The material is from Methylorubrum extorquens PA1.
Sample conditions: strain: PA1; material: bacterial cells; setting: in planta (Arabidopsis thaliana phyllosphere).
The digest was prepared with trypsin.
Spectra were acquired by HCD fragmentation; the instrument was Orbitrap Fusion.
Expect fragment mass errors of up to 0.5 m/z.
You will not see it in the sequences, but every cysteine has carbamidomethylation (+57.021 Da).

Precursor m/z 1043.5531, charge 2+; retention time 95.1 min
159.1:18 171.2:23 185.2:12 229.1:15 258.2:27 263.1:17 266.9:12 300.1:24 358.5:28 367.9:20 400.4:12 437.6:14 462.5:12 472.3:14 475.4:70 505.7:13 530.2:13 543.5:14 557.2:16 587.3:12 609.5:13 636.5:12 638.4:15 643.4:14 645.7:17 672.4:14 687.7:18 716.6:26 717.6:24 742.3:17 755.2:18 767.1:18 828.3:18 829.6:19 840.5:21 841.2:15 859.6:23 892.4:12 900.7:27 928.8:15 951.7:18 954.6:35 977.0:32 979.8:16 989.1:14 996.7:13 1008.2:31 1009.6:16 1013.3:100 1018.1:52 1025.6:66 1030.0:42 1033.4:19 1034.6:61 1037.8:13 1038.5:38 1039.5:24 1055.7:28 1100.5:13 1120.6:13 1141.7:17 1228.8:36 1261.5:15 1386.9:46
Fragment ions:
475.4: y5
716.6: y7 +QI
829.6: y8 +L
900.7: y9 +A
1141.7: y11 +QI
1228.8: y12 +S
1386.9: y14 +SA
300.1: b2 +LW
530.2: b4 +DD
587.3: b5 +G
996.7: y10-NH3
840.5: b8-H2O
1055.7: b10-H2O
672.4: a6
1034.6: precursor-H2O^2
159.1: Imm-W
Peptide candidates:
- LWDDGLSASQIALQIGGVSR 99%
Modifications: none
Precursor mass error: +3.0 ppm
Matched intensity: 30%
Cleavages seen: 10 of 19
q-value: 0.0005
Measured neutral mass: 2085.092 Da
Order not shown by the fragments: L1-W2, S7-A8, Q10-I11, Q14-I15, G16-R20